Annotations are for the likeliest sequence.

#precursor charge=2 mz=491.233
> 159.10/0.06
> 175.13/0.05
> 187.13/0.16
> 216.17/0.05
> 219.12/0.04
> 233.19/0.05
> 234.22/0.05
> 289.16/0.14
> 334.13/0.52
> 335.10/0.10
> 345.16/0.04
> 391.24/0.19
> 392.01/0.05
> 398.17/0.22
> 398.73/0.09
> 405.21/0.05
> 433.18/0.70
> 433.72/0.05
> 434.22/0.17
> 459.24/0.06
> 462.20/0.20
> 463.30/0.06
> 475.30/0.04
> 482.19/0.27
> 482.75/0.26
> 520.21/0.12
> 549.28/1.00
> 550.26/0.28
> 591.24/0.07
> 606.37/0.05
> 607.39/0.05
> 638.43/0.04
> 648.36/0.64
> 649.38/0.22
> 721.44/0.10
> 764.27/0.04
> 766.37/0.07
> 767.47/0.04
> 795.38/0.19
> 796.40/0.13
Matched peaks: a2 159.10, y1 175.13, b2 187.13, b3 334.13, y3 391.24, y7^2+ 398.17, a4 405.21, b4 433.18, y8^2+ 433.72, y4 462.20, y4 isotope 463.30, p-H2O^2+ 482.19, b5 520.21, y5 549.28, y5 isotope 550.26, b6 591.24, y6 648.36, y6 isotope 649.38, y7 795.38
First choice: DAFVSASER (prob. 99%)
PTMs: none; Chemical formula: C41H64N12O16; Calculated monoisotopic mass: 980.4563 Da; Matched intensity: 75%; Neutral mass: 980.451 Da

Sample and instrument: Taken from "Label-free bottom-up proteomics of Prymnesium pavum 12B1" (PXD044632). Sample: Prymnesium parvum. Bottom-up label-free proteomics of the haptophyte alga Prymnesium parvum strain 12B1, aimed at finding tryptic peptides that confirm expression of the putative giant PKZILLA polyketide synthase proteins. One cell pellet was digested and injected three times as technical replicates. Recorded for this sample: strain: 12B1; material: lyophilized cell pellet; extract: tryptic peptides (urea/SDS lysate). Protease: trypsin. Data were collected with CID fragmentation on Orbitrap Fusion. Fragments were measured at unit resolution, so match them within 0.5 m/z.